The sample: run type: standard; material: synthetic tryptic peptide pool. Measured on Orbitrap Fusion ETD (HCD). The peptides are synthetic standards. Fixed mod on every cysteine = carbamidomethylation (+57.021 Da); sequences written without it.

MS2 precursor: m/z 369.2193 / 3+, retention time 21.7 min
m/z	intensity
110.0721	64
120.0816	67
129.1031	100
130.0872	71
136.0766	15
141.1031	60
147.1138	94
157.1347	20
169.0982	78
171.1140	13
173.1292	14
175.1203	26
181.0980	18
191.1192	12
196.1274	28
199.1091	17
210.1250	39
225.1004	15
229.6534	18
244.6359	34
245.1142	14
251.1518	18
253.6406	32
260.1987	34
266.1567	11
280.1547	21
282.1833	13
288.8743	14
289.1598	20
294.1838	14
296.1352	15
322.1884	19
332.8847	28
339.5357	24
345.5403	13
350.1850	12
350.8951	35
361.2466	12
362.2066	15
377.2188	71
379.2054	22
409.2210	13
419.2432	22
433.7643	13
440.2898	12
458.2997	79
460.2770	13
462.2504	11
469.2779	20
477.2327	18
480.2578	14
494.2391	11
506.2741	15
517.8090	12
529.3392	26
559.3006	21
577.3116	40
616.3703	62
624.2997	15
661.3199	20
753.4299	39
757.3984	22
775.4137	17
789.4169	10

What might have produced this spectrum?
APAIHSAPTIK (confidence 0.99)

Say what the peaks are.
imm H at 110.0721; y1-H2O at 129.1031; y1-NH3 at 130.0872; a2 at 141.1031; y1 at 147.1138; b2 at 169.0982; internal PT-CO at 171.1140; internal PT-H2O at 181.0980; internal PT at 199.1091; internal HS at 225.1004; y4++ at 229.6534; internal IH at 251.1518; y2 at 260.1987; b6-H2O++ at 280.1547; internal PAI at 282.1833; b6++ at 289.1598; internal HSA at 296.1352; internal AIH at 322.1884; y10+++ at 345.5403; y3 at 361.2466; y7++ at 377.2188; internal AIHS at 409.2210; internal PAIH at 419.2432; y8++ at 433.7643; y4-H2O at 440.2898; y4 at 458.2997; y9-H2O++ at 460.2770; y9++ at 469.2779; internal PAIHS at 506.2741; y10++ at 517.8090; y5 at 529.3392; b6-H2O at 559.3006; b6 at 577.3116; y6 at 616.3703; y7 at 753.4299